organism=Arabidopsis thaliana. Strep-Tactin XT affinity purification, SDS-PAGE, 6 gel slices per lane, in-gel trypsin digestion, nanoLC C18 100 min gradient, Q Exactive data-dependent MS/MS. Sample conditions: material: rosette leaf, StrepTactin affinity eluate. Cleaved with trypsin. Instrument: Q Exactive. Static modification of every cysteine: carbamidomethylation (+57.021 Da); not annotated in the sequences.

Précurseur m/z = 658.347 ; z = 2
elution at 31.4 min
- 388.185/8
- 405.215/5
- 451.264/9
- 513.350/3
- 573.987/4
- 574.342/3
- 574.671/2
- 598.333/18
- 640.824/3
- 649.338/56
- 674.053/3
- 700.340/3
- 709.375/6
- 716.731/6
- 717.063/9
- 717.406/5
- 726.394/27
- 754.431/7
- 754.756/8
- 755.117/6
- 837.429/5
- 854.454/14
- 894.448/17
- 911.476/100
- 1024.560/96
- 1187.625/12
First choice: QYLGQQFYLR [99%]
Modifications: none | Elemental formula: C62H90N16O16 | Share of listed intensity explained: 86% | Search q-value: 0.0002 | Order not fixed by the main ion series: Y8-R10
Marked peaks:
388.19 b(3)-NH3
405.22 b(3)
451.26 y(3)
598.33 y(4)
649.34 precursor-H2O 2+
700.34 b(6)-H2O
709.38 y(5)-NH3
726.39 y(5)
837.43 y(6)-NH3
854.45 y(6)
894.45 y(7)-NH3
911.48 y(7)
1024.56 y(8)
1187.63 y(9)